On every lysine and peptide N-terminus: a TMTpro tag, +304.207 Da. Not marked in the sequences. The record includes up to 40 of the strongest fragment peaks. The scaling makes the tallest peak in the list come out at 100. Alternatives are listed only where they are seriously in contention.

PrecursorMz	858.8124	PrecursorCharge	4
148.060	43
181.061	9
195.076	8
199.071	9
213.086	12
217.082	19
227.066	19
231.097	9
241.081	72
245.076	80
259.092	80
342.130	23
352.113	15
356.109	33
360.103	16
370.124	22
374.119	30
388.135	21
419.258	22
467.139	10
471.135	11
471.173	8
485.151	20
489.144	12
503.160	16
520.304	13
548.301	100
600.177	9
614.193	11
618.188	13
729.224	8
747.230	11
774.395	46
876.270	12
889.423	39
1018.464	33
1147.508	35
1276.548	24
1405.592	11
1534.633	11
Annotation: 148.06 y(1) +E | 419.26 b(1) +N | 548.30 b(2) +E | 774.40 b(4) +PE | 889.42 b(5) +D | 1018.46 b(6) +E | 1147.51 b(7) +E | 1276.55 b(8) +E | 1405.59 b(9) +E | 1534.63 b(10) +E | 259.09 y(2)-H2O | 374.12 y(3)-H2O | 503.16 y(4)-H2O | 618.19 y(5)-H2O | 747.23 y(6)-H2O | 876.27 y(7)-H2O | 520.30 a(2) | 217.08 internal ED-CO | 227.07 internal ED-H2O | 245.08 internal ED | 342.13 internal PED | 360.10 internal DED | 370.12 internal EEE-H2O | 388.14 internal EEE | 471.17 internal EPED | 489.14 internal EDED
Possible identities:
* NEPEDEEEEEEEEDEDEEEEDEDEE - probable
Theoretical neutral mass: 3431.2148 Da
Mass error: +1.7 ppm
Intensity explained: 76%
Bonds covered: 10 of 24
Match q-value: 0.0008
Observed mass: 3431.220 Da

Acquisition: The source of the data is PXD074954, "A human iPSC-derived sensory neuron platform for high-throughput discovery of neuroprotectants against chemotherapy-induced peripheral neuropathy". Organism(s): Homo sapiens. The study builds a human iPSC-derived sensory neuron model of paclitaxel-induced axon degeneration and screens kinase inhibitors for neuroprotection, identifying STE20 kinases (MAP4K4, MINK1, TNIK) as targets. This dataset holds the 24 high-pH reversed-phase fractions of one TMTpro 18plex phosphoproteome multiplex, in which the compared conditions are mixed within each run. Sample conditions: run type: fraction series; extract: Fe-NTA phosphopeptide enrichment; fraction: 1. Cleaved with trypsin. Acquisition details: instrument Orbitrap Ascend, fragmentation HCD.